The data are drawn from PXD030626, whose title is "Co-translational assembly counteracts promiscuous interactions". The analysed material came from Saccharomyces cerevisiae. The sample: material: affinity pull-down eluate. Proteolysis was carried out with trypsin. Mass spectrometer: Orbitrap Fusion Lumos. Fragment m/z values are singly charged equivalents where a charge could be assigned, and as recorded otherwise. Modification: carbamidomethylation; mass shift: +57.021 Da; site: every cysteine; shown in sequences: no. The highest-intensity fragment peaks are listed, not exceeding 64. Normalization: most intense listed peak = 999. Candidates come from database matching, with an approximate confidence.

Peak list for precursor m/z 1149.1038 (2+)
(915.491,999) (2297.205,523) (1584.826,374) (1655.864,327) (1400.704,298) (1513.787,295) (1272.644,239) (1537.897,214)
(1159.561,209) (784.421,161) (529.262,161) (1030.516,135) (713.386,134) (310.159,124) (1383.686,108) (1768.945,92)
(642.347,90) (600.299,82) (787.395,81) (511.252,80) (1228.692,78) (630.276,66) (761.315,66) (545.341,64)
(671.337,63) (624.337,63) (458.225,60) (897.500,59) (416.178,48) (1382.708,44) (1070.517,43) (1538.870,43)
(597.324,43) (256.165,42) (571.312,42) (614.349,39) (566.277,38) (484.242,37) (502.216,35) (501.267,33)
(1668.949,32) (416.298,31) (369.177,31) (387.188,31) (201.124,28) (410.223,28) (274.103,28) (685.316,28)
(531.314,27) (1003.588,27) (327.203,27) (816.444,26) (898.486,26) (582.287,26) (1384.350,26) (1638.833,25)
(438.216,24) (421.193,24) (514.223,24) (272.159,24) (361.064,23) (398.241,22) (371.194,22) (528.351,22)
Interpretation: AALSDALAALQIEDPSADELRK (confidence 99%)
Modified residues: none | Precursor mass error: +0.9 ppm | Intensity explained: 76% | Observed mass: 2296.193 Da | Termini: one end was not made by the enzyme | Residues whose order the peaks leave open: A1-L3, S4-D5, P15-D18, L20-K22
Assigned peaks:
ion	m/z
int. LS	201.124
b3	256.165
int. ALS	272.159
int. SDA	274.103
int. ALAA	327.203
int. QIE	371.194
int. ALSD	387.188
y3	416.298
b5	458.225
a6	501.267
b6-H2O	511.252
b6	529.262
y4	545.341
a7	614.349
b7-H2O	624.337
b7	642.347
b8	713.386
b9	784.421
b10	897.500
y8	915.491
y9	1030.516
y10	1159.561
y11	1272.644
b14	1382.708
y12-NH3	1383.686
y12	1400.704
y13	1513.787
y14	1584.826
y15-NH3	1638.833
y15	1655.864
y16	1768.945
prec	2297.205